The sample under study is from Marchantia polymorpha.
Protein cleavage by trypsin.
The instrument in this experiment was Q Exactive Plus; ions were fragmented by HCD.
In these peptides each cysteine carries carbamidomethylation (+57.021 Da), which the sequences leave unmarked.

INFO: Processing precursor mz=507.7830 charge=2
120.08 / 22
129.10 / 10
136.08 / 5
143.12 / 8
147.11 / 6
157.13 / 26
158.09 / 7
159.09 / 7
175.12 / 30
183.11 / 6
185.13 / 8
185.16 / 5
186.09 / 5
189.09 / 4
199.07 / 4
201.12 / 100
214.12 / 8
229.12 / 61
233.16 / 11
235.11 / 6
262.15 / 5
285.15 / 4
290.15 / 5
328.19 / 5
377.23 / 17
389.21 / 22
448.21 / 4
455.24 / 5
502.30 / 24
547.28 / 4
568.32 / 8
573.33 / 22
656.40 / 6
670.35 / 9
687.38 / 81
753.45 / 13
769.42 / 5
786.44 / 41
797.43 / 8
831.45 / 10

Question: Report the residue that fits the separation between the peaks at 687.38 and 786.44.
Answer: A difference of 99.06 is observed; it matches valine (V), residue mass 99.07.

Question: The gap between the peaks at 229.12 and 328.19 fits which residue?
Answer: A difference of 99.07 is observed; it matches valine (V), residue mass 99.07.

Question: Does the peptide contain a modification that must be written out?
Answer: No, nothing to report.

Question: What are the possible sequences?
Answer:
- DLVNALVDR	99%

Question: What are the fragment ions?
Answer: 157.13 internal AL-CO; 158.09 y1-NH3; 175.12 y1; 185.13 internal AL; 186.09 internal NA; 201.12 a2; 214.12 internal VN; 229.12 b2; 285.15 internal VNA; 290.15 y2; 328.19 b3; 389.21 y3; 502.30 y4; 573.33 y5; 670.35 y6-NH3; 687.38 y6; 769.42 y7-NH3; 786.44 y7

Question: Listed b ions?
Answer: b2 and b3.

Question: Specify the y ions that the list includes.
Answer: y1, y2, y3, y4, y5, y6 and y7.

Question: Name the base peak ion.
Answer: m/z 201.12, ion a2, the first 2 residues (DL), charge 1+, minus CO.